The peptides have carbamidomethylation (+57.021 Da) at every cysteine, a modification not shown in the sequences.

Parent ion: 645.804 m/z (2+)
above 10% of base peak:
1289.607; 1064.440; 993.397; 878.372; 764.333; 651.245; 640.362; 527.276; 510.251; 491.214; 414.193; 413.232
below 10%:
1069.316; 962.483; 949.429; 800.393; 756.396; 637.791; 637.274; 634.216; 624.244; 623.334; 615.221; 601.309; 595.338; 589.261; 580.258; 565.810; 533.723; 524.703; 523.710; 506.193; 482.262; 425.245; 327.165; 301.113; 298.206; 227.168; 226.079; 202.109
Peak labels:
- 298.206: b3+
- 301.113: internal-ADN
- 413.232: b4+
- 414.193: internal-IADN
- 491.214: y5+
- 510.251: b5-NH3+
- 523.710: y10-H2O++
- 527.276: b5+
- 580.258: y11-H2O++
- 589.261: y11++
- 623.334: b6-NH3+
- 634.216: y6-NH3+
- 640.362: b6+
- 651.245: y6+
- 764.333: y7+
- 800.393: b7+
- 878.372: y8+
- 993.397: y9+
- 1064.440: y10+
Assignment: IIADNICGGDSR
Probability: 99%
Runners-up: n/a
Mods: only the fixed ones
Chemical formula: C51H87N17O20S
Explained intensity: 66%
Neutral mass: 1289.593 Da

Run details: Enzymatic digestion was performed using trypsin.